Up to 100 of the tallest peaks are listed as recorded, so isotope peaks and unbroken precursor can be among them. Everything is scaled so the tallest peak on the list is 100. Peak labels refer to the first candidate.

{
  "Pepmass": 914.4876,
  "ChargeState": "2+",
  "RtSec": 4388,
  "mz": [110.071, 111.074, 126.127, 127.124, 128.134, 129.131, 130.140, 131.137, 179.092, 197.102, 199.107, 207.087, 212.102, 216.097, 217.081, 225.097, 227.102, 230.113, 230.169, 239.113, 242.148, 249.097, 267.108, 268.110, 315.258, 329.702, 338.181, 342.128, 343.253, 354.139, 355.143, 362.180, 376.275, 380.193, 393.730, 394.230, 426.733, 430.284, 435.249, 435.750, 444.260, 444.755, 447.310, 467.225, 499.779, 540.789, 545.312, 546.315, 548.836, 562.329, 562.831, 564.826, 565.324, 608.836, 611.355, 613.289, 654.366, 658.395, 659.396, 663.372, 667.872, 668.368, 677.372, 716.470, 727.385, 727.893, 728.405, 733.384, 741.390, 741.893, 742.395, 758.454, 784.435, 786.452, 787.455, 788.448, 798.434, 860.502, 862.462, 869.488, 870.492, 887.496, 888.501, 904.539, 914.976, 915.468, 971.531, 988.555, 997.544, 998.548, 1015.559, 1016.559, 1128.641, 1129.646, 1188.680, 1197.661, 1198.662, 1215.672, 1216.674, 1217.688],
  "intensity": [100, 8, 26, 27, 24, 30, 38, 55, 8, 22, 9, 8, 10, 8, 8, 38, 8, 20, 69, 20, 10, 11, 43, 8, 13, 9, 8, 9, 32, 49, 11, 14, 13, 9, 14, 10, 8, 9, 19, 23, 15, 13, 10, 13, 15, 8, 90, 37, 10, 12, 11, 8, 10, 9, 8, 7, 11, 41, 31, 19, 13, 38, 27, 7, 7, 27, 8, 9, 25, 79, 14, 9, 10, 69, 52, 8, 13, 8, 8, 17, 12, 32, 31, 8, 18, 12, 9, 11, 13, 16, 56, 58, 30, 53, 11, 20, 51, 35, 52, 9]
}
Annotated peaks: y5 at 613.289 | b1 +[TMT6plex]-L at 343.253 | b2 +S at 430.284 | b3 +D at 545.312 | b4 +L at 658.395 | b5 +Q at 786.452 | b6 +T at 887.496 | b7 +Q at 1015.559 | b8 +L at 1128.641 | b9 +S at 1215.672 | b11++ +HE at 741.390 | y2-H2O at 216.097 | y2-NH3 at 217.081 | b6-H2O at 869.488 | b7-H2O at 997.544 | b9-H2O at 1197.661 | a1 at 315.258 | a5 at 758.454 | int LSH at 338.181 | int SHE at 354.139 | int HEI-H2O at 362.180 | int HEI at 380.193 | int LSHE at 467.225 | imm H at 110.071 | whole tag at 230.169 | tag reporter at 126.127 | tag reporter at 127.124 | tag reporter at 128.134 | tag reporter at 129.131 | tag reporter at 130.140 | tag reporter at 131.137 | imm H iso1 at 111.074 | int SHE iso1 at 355.143 | b3 iso1 at 546.315 | b4 iso1 at 659.396 | b5 iso1 at 787.455 | b6-H2O iso1 at 870.492 | b6 iso1 at 888.501 | b7-H2O iso1 at 998.548 | b7 iso1 at 1016.559
Peptide: [TMT6plex]-LSDLQTQLSHEIQS [0.99]
Monoisotopic mass: 1826.9577 Da
Intensity explained: 55%
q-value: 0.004
Termini: one end was not made by the enzyme
Order not shown by the fragments: H10-E11, I12-S14

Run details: Species in the dataset: Homo sapiens and Mus musculus. Sample details: method: TMT isobaric labelling, high pH reversed-phase fractionation, nanoLC-MS/MS DDA; fraction: fraction 11. The digesting enzyme was trypsin. Fragmentation technique: HCD.